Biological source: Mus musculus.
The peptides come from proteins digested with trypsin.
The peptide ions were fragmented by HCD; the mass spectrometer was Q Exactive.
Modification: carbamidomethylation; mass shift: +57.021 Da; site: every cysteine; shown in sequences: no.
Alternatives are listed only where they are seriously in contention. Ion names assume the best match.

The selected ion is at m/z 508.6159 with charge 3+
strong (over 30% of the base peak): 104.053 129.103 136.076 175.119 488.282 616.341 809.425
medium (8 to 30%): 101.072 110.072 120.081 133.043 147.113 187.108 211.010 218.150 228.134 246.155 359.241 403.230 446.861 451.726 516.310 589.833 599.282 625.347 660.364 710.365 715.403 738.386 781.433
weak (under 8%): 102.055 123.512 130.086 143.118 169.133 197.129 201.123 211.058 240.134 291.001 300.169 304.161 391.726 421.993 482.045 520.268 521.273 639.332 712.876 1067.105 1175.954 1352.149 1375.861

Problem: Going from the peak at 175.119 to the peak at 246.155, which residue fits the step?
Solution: The separation is 71.036, consistent with alanine (A) at residue mass 71.037.

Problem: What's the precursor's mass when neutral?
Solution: (m/z − 1.00728) × 3 = 1522.826 Da.

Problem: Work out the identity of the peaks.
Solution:
  616.341 y_5
  809.425 b_9
  488.282 y_4
  175.119 y_1
  738.386 b_8
  715.403 y_6
  359.241 y_3
  781.433 a_9
  246.155 y_2
  228.134 VQ internal
  101.072 imm(Q)
  712.876 y_14^2+
  169.133 a_2
  102.055 imm(E)
  521.273 b_5-H2O
  197.129 b_2

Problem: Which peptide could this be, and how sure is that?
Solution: VPRGEAAGAVQELAR, probability 99%